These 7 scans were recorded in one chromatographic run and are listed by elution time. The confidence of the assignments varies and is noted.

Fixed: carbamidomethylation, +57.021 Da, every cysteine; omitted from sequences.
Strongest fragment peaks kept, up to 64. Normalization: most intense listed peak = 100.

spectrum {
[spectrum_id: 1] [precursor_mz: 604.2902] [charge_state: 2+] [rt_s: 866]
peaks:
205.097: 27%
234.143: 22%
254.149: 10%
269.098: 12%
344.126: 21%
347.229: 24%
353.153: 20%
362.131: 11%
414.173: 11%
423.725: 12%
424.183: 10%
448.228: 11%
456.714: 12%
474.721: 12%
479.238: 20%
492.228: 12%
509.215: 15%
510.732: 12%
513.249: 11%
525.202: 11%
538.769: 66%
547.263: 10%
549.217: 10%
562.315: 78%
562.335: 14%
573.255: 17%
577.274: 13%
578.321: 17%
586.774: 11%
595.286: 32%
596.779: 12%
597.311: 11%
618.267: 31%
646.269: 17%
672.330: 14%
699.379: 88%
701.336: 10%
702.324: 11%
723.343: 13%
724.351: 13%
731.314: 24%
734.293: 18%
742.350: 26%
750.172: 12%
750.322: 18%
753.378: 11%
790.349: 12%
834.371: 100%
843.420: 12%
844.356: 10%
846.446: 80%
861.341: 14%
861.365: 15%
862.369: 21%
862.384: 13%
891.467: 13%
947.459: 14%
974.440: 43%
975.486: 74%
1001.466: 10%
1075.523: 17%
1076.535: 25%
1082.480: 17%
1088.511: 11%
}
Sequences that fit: {"MTEFHSQISK": 0.99}
Fragment matches:
  205.10 a2
  234.14 y2
  344.13 b3-18
  347.23 y3
  423.73 y7^2
  479.24 y8-18^2
  509.22 b4
  538.77 y9^2
  562.32 y5
  595.29 parent-18^2
  618.27 a5
  646.27 b5
  699.38 y6
  846.45 y7
  861.37 b7
  974.44 b8
  975.49 y8
  1076.54 y9

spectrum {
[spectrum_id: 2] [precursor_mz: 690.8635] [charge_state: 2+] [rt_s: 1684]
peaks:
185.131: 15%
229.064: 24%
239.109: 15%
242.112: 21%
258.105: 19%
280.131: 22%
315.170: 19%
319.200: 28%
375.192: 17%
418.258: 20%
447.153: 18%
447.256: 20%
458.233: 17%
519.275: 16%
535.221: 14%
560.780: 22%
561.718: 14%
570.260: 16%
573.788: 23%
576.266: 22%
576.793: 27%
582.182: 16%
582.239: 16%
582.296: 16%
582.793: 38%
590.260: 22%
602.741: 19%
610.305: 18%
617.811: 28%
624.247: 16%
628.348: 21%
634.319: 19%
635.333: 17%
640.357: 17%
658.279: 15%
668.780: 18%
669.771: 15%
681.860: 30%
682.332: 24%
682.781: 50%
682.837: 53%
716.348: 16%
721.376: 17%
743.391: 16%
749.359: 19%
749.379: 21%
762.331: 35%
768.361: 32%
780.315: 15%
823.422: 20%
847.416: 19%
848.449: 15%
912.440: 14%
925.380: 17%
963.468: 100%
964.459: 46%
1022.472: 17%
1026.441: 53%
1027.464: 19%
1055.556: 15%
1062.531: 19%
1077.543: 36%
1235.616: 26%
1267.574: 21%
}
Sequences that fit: {"FRPGQYVDVTAK": 0.98}
Fragment matches:
  319.20 y3
  375.19 b6^2
  573.79 b10-17^2
  582.30 b10^2
  617.81 b11^2
  681.86 parent-18^2
  721.38 a6
  749.38 b6
  848.45 b7
  963.47 b8
  1062.53 b9
  1077.54 y10

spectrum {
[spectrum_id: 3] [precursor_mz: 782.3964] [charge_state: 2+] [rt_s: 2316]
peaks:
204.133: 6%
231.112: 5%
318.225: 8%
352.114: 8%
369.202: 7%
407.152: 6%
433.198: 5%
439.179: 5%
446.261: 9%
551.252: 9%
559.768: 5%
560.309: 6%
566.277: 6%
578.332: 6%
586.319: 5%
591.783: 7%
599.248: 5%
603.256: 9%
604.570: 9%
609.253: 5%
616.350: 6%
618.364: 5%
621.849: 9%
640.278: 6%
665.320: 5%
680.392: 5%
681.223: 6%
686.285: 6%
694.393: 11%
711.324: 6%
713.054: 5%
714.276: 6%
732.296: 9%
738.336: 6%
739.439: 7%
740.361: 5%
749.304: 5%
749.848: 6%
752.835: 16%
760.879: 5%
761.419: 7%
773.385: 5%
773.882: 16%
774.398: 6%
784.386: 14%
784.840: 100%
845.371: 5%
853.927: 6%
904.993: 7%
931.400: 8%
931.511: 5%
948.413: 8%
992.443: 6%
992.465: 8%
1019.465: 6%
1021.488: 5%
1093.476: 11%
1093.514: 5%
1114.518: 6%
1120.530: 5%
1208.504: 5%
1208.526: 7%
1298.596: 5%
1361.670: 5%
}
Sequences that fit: unknown

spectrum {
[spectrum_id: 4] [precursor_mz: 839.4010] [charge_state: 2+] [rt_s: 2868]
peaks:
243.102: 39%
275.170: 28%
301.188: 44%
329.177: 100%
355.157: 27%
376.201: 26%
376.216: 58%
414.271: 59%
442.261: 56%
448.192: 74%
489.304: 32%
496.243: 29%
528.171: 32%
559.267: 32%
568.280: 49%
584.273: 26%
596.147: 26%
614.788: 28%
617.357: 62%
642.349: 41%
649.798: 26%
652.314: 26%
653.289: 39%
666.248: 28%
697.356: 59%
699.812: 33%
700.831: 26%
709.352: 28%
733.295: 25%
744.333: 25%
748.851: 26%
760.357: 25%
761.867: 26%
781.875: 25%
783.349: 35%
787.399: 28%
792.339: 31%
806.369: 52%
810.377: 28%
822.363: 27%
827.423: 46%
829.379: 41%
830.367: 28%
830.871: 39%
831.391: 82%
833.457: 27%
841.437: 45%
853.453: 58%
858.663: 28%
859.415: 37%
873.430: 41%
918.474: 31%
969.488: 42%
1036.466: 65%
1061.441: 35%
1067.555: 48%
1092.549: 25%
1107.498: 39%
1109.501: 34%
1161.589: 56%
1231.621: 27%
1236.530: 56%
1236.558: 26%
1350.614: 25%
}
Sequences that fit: {"SAGIIEATEAEDVMNK": 0.85}
Fragment matches:
  329.18 b4
  414.27 a5
  442.26 b5
  642.35 b7
  760.36 y14^2
  806.37 y7
  830.87 parent-17^2
  1036.47 y9
  1107.50 y10
  1236.53 y11

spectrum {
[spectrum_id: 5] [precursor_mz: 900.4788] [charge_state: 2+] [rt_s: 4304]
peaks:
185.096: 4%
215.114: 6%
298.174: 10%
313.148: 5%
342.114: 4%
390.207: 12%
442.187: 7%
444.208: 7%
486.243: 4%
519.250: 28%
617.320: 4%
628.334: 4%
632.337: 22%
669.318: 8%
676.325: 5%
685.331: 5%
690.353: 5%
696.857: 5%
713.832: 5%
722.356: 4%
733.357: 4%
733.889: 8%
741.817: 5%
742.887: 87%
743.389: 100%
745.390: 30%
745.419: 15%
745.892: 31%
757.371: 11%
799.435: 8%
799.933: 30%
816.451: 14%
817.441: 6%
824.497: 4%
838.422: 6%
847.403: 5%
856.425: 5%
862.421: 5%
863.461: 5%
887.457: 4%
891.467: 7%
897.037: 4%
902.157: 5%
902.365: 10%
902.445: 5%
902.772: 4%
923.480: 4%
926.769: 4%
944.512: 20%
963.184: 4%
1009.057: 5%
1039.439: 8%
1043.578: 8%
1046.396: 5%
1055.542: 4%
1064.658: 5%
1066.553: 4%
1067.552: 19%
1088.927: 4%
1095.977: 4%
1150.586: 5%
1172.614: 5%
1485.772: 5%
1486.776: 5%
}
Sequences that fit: {"TTLPSQEVQALLEGTGR": 0.99}
Fragment matches:
  215.11 y2-17
  298.17 b3-18
  313.15 PSQ internal
  390.21 y4
  444.21 SQEV internal
  519.25 y5
  628.33 b6
  632.34 y6
  669.32 PSQEVQ internal
  733.89 y14-18^2
  742.89 y14^2
  743.39 y14^2+i
  745.42 y7
  757.37 b7
  799.44 y15^2
  816.45 y8
  838.42 b8-18
  856.43 b8
  891.47 parent-18^2
  944.51 y9
  1043.58 y10
  1055.54 b10
  1172.61 y11

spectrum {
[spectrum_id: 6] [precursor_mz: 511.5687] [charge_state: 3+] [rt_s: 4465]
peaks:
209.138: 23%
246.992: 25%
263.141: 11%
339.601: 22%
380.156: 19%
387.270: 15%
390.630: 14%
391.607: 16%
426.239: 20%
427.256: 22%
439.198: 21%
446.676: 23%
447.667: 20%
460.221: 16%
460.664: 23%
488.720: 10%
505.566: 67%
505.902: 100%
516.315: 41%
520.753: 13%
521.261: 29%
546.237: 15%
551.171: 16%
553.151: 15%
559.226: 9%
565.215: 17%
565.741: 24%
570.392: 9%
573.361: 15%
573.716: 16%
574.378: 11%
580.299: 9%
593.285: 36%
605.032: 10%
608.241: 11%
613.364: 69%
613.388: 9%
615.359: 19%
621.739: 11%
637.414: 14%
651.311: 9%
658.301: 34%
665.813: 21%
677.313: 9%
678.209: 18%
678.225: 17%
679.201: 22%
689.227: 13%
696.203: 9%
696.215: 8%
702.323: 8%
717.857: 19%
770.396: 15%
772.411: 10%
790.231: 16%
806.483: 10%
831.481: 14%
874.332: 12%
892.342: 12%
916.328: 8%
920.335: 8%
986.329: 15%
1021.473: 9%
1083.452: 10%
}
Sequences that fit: {"EAEYFELPELVR and a calcium ion in place of two protons (+37.947 Da), position not fixed by the fragments": 0.40}
Fragment matches:
  387.27 y3
  505.57 parent-18^3
  505.90 parent-17^3
  516.32 y4
  613.36 y5
  658.30 y10-17^2
  678.21 b5
  702.32 y11^2
  892.34 a7
  920.34 b7

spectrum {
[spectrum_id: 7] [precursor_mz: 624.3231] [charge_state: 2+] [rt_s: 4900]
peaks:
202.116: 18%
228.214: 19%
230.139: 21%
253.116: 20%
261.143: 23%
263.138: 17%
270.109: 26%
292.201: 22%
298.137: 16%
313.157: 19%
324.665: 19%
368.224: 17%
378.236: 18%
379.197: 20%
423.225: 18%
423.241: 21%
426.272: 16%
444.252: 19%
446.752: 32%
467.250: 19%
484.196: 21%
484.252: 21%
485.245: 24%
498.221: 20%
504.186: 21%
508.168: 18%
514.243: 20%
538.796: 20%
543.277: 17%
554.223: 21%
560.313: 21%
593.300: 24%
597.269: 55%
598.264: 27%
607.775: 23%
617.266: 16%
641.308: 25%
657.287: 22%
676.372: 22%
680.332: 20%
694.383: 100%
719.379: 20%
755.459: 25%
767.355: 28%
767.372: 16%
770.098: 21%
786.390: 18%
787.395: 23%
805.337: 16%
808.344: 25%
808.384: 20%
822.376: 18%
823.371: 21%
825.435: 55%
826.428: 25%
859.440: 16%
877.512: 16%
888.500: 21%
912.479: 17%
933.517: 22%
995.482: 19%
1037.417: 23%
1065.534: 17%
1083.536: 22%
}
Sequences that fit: {"QLLAPGNMLGSF": 0.40}
Fragment matches:
  253.12 y2
  423.23 y4
  426.27 b4
  676.37 b7-18
  694.38 b7
  822.38 y8
  825.44 b8
  1065.53 b11-17

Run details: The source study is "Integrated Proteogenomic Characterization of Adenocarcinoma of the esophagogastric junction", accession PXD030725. The material is from Homo sapiens. Recorded for this sample: material: esophagogastric junction tissue. The peptides come from proteins digested with trypsin. Instrument for these spectra: autoflex.